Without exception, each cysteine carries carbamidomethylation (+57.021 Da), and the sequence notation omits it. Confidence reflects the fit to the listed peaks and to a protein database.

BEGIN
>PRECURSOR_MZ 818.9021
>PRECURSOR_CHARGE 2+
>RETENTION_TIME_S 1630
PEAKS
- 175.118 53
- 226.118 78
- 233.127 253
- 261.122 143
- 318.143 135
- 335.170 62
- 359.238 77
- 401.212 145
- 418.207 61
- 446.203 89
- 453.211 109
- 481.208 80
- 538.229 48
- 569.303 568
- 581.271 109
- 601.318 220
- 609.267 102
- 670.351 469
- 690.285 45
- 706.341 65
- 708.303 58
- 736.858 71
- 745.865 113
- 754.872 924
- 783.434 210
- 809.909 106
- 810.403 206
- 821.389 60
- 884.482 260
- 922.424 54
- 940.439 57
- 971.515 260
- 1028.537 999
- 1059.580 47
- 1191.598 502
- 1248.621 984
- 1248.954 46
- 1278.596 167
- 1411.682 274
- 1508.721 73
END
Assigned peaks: y1 +R at 175.118; y3 +PE at 401.212; y5 +PA at 569.303; y6 +T at 670.351; y7 +I at 783.434; y8 +T at 884.482; y9 +S at 971.515; y10 +G at 1028.537; y11 +Y at 1191.598; y12 +G at 1248.621; y13 +Y at 1411.682; y13(2+) at 706.341; y14(2+) +P at 754.872; b3 +GAP at 226.118; b5 +YG at 446.203; b6 +Y at 609.267; y14-H2O(2+) at 745.865; a5 at 418.207; a6 at 581.271; internal-PY-CO at 233.127; internal-PY at 261.122; internal-PYG at 318.143; internal-PYGY at 481.208; internal-PYGYG at 538.229
Proposed peptides: {"GAPYGYGSTITPAPER": "secure"}
Mods: none
Molecular formula: C73H109N19O24
Theoretical neutral mass: 1635.7893 Da
Intensity explained: 83%
Bond coverage: 12 of 15
Organism: Ferrimicrobium acidiphilum

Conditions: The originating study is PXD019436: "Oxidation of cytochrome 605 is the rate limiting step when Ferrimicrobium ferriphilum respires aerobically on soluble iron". The sample derives from Ferrimicrobium acidiphilum DSM 19497. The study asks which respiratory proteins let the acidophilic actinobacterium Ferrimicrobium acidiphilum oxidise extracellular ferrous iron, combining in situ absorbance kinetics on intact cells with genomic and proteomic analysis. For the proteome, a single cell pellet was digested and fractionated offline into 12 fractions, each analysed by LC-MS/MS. Sample conditions: strain: DSM 19497; material: cells. Cleavage enzyme: trypsin. Acquisition: HCD on Orbitrap Fusion.